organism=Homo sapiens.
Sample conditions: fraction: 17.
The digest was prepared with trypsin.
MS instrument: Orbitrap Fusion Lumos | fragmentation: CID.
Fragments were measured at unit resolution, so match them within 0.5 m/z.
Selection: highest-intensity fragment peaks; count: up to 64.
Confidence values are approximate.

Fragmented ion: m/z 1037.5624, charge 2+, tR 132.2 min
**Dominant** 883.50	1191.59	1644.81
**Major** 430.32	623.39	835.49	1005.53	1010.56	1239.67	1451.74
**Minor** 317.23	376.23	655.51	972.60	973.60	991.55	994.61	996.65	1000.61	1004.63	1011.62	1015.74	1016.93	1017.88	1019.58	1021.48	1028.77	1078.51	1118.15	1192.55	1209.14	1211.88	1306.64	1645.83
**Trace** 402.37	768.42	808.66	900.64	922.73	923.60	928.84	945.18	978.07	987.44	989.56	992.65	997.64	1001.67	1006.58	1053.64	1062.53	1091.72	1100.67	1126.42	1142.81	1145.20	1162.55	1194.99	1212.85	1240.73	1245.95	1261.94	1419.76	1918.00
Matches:
* (tmt)-SIPQLDLGWPDTIAYR	0.99
Chemical formula: C93[13C]4H149N22[15N]O27; Matched intensity: 57%; Protein match: Protein FAM83G (FAM83G, A6ND36); Residues: 127-142; Protein's organism: Homo sapiens
Labelled peaks:
317.23: b1
402.37: a2
430.32: b2
623.39: y5
655.51: b4
768.42: b5
835.49: y7
883.50: b6
996.65: b7
997.64: b7 isotope
1021.48: y8
1028.77: precursor-H2O++
1053.64: b8
1078.51: y9
1191.59: y10
1192.55: y10 isotope
1239.67: b9
1240.73: b9 isotope
1306.64: y11
1419.76: y12
1451.74: b11
1644.81: y14
1645.83: y14 isotope